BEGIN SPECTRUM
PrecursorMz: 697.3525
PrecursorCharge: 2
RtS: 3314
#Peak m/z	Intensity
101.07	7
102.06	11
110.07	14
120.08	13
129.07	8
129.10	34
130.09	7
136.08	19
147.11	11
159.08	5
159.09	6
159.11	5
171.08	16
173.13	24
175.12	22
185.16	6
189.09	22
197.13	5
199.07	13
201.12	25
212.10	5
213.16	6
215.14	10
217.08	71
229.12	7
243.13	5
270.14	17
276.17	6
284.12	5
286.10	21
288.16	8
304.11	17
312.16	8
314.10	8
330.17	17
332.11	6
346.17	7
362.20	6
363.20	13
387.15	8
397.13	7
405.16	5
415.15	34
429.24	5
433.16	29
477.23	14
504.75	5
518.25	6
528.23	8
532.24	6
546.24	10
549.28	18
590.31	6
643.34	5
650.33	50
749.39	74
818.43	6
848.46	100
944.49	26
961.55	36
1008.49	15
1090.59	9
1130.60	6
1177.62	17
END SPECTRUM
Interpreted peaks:
102.06: Imm-E
159.09: Imm-W
173.13: int. VT-CO
175.12: y1
185.16: int. IV-CO
189.09: a2
199.07: b2-H2O
201.12: int. VT
213.16: int. IV
215.14: int. EI-CO
217.08: b2
243.13: int. EI
276.17: y2
286.10: b3-H2O
304.11: b3
312.16: int. SEI-H2O
314.10: int. DSE-H2O
330.17: int. SEI
332.11: int. DSE
346.17: y3-NH3
363.20: y3
405.16: a4
415.15: b4-H2O
429.24: int. SEIV
433.16: b4
518.25: a5
528.23: b5-H2O
546.24: b5
549.28: y4
650.33: y5
749.39: y6
848.46: y7
961.55: y8
1090.59: y9
1177.62: y10
Peptide matches:
- TDSEIVVTWSTR - 0.99
Modifications: none
Mass error: +1.4 ppm
Share of listed intensity explained: 71%
Cleavages seen: 10 of 11
Observed mass: 1392.690 Da
Stretches of unproven order: T1-D2

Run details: The specimen is from Drosophila melanogaster. Proteolysis: trypsin. The peptide ions were fragmented by HCD; the mass spectrometer was Q Exactive.